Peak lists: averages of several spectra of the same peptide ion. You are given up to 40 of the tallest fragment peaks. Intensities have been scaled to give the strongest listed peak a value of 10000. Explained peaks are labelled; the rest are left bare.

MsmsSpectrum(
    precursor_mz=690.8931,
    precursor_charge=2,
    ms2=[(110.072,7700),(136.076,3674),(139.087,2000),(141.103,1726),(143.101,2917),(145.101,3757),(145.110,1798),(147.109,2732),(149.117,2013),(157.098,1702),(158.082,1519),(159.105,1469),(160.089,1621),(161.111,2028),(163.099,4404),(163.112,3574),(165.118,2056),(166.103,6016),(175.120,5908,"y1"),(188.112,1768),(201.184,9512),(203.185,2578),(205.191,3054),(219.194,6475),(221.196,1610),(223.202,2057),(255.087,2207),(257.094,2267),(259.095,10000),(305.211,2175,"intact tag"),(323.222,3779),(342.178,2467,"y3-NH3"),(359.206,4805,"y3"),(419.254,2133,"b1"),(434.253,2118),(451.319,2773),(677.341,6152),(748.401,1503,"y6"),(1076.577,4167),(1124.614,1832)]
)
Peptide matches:
1) [+304.2054]-NTIFLEPSR (0.90)
Theoretical neutral mass: 1379.7716 Da | Intensity explained: 14% | Bonds covered: 4 of 8 | Source protein: Protein AroM (aroM, P0AE28) | Order taken from the database: T2-I3, F4-E6, P7-S8

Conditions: The sample was sourced from Escherichia coli. Acquired with HCD fragmentation.